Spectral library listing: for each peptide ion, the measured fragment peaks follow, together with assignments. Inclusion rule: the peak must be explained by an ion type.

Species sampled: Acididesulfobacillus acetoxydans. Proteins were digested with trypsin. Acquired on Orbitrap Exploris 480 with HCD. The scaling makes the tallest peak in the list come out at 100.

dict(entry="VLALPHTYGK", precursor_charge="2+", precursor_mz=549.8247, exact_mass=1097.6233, mz_array=[110.072, 129.103, 130.087, 147.114, 185.131, 185.166, 213.161, 235.121, 284.198, 294.150, 351.688, 468.247, 500.295, 540.812, 541.299, 605.315, 684.358, 702.359, 815.451, 868.485, 886.490, 999.567], intensity_array=[16, 39, 9, 18, 12, 100, 56, 10, 40, 6, 11, 14, 13, 6, 21, 12, 14, 89, 14, 8, 77, 8], assignment=["H immonium", "y1-H2O", "y1-NH3", "y1", "int. LA", "a2", "b2", "int. PH", "b3", "y5-H2O(2+)", "y6(2+)", "y4", "y9(2+)", "precursor-H2O(2+)", "precursor-NH3(2+)", "y5", "y6-H2O", "y6", "y7", "y8-H2O", "y8", "y9"])
Assignment confidence: confident, 99%

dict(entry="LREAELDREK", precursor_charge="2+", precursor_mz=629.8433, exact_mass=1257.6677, mz_array=[129.103, 147.113, 253.167, 270.194, 300.160, 432.257, 492.268, 556.792, 573.307, 599.316, 620.839, 621.333, 660.369, 827.431, 860.454, 971.483, 989.497], intensity_array=[11, 4, 14, 4, 4, 27, 21, 19, 4, 10, 64, 100, 8, 35, 8, 7, 20], assignment=["y1-H2O", "y1", "b2-NH3", "b2", "b5(2+)", "y3", "b8(2+)", "b9(2+)", "y9(2+)", "b5", "precursor-H2O(2+)", "precursor-NH3(2+)", "y5", "b7", "y7", "y8-H2O", "y8"])
Assignment confidence: confident, 99%